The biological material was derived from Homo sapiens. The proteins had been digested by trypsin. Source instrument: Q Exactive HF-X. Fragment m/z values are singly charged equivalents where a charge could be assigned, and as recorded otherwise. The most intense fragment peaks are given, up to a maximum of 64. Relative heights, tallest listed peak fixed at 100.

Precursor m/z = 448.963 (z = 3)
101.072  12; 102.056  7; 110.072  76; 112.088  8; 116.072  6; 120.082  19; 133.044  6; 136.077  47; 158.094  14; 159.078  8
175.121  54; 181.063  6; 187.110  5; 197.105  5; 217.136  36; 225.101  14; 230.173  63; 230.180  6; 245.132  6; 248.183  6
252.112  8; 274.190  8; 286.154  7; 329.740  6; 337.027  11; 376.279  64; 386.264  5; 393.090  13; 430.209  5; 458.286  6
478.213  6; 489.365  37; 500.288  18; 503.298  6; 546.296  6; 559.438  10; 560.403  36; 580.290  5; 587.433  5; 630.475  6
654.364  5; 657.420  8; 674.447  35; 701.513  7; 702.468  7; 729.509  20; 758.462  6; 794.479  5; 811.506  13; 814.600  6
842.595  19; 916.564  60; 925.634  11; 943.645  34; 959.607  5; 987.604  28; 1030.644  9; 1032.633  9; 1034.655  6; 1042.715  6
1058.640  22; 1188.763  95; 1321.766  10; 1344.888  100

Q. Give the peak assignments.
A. y1 (175.121), y4 (503.298), y7 (758.462), b1 (587.433), b2²⁺ (329.740), b3 (729.509), b4 (842.595), b5 (943.645), b6 (1042.715), y1-NH3 (158.094), y2-NH3 (286.154), b5-H2O (925.634), a1 (559.438), a2 (630.475), a3 (701.513), a4 (814.600), precursor (1344.888), Imm-Q (101.072), Imm-R-NH3 (112.088), cleaved tag (230.173)

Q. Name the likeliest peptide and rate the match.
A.
  (+229.16)-K(+229.16)AAITVQR | 99%

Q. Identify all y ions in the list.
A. y1, y4 and y7.

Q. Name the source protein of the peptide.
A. SID1 transmembrane family member 2 (SIDT2, Q8NBJ9), residues 228 to 235.

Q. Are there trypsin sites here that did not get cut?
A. No cut occurred after K1, so the count is 1.

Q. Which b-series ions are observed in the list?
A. b1, b2, b3, b4, b5 and b6.